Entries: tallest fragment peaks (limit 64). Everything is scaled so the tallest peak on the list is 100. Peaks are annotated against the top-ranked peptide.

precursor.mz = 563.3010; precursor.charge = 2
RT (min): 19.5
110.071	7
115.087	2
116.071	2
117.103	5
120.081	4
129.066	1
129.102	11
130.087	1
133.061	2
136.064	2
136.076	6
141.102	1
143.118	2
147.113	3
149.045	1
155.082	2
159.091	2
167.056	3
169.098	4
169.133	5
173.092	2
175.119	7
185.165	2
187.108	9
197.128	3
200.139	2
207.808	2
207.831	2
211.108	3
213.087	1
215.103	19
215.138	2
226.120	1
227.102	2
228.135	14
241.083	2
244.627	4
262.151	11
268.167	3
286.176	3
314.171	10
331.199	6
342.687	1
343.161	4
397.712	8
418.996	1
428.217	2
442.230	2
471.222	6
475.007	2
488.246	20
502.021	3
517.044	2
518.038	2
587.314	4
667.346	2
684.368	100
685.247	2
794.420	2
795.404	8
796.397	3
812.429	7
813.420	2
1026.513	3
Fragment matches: [(175.119, "y1 +R"), (262.151, "y2 +S"), (488.246, "y4 +PE"), (587.314, "y5 +V"), (684.368, "y6 +P"), (342.687, "y6++"), (812.429, "y7 +Q"), (1026.513, "y9 +DV"), (215.103, "b2 +VD"), (314.171, "b3 +V"), (442.230, "b4 +Q"), (471.222, "y4-NH3"), (667.346, "y6-NH3"), (794.420, "y7-H2O"), (795.404, "y7-NH3"), (397.712, "y7-H2O++"), (187.108, "a2"), (286.176, "a3"), (169.133, "internal-PV-CO"), (197.128, "internal-PV"), (200.139, "internal-VQ-CO"), (226.120, "internal-QP"), (227.102, "internal-PE"), (228.135, "internal-VQ"), (343.161, "internal-DVQ")]
Candidate: VDVQPVPESR (99%)
Precursor error: +4.3 ppm | Explained intensity: 70% | Backbone bonds with an ion: 8 of 9 | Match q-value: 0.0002 | Measured neutral mass: 1124.587 Da | Residues whose order the peaks leave open: P7-E8

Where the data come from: Digest: trypsin. Instrument: Q Exactive; fragmentation: HCD.